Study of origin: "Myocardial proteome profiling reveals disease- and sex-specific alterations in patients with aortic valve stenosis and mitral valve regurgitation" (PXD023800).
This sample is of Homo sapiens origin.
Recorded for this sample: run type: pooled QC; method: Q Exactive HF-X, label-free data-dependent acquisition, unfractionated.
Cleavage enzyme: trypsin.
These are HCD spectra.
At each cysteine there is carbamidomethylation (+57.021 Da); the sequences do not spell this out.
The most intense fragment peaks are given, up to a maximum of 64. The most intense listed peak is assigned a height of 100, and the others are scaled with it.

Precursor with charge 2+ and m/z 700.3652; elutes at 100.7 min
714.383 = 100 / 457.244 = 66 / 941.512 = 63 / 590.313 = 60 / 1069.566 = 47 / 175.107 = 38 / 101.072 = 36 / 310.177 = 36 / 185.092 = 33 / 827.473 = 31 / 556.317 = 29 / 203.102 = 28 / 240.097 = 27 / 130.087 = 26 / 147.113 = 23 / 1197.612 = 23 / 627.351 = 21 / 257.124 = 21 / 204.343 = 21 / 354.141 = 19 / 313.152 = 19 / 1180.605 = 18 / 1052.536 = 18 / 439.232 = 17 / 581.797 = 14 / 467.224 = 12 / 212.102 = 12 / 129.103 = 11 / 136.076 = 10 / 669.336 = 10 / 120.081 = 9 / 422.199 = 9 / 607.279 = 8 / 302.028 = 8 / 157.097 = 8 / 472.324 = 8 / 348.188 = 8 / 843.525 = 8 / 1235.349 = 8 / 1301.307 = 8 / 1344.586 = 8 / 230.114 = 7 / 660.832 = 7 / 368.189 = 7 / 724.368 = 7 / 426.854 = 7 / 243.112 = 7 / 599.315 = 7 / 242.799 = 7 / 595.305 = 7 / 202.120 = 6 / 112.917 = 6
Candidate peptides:
  TTQQNISAVFYK | high, 99%
Molecular formula: C63H98N16O20 | Bonds covered: 10 of 11 | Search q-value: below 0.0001 | Protein: Nebulette (NEBL, O76041) | Residues: 585-596 | Species: Homo sapiens | Neutral mass: 1398.716 Da | Order not fixed by the main ion series: none
Ions assigned: y1 at 147.11 | y2 at 310.18 | y3 at 457.24 | y4 at 556.32 | y5 at 627.35 | y6 at 714.38 | y7 at 827.47 | y8 at 941.51 | y9 at 1069.57 | y10 at 1197.61 | y10²⁺ at 599.32 | b2 at 203.10 | y1-H2O at 129.10 | y1-NH3 at 130.09 | y3-H2O at 439.23 | y9-NH3 at 1052.54 | y10-NH3 at 1180.61 | y10-H2O²⁺ at 590.31 | b2-H2O at 185.09 | b3-H2O at 313.15 | a2 at 175.11 | int TQ-CO at 202.12 | int TQ-H2O at 212.10 | int TQ at 230.11 | int QQ at 257.12 | imm. Q at 101.07 | imm. F at 120.08 | imm. Y at 136.08